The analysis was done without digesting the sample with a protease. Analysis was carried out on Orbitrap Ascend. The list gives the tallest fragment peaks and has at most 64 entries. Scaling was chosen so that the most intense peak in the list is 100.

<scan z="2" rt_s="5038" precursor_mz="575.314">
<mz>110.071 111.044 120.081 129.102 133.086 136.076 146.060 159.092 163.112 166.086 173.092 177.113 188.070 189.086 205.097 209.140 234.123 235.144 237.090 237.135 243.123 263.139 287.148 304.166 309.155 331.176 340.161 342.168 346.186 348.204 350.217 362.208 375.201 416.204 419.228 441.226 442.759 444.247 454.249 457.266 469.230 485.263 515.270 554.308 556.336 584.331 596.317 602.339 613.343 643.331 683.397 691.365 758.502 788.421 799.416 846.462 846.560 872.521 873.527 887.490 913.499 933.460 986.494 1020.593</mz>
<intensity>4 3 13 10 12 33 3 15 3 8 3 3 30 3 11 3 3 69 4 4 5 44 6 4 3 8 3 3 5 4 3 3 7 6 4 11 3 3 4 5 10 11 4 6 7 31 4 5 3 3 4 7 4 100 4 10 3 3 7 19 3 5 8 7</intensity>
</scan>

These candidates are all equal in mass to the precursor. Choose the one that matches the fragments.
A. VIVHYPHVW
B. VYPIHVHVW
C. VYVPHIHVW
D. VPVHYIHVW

C
Tally of matched b and y ions: 5 for A, 7 for B, 13 for C and 6 for D.

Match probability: 99%
Interpreted peaks: imm(H) 110.071; imm(Y) 136.076; imm(W) 159.092; y1 205.097; int. HV-CO 209.140; a2 235.144; int. HV 237.135; b2 263.139; y2 304.166; y5 2+ 346.186; int. PHI 348.204; int. IHV 350.217; b3 362.208; y3 441.226; y7 2+ 444.247; int. PHIH 485.263; y4 554.308; int. PHIHV 584.331; b5 596.317; y5 691.365; y6 788.421; b7 846.462; y7 887.490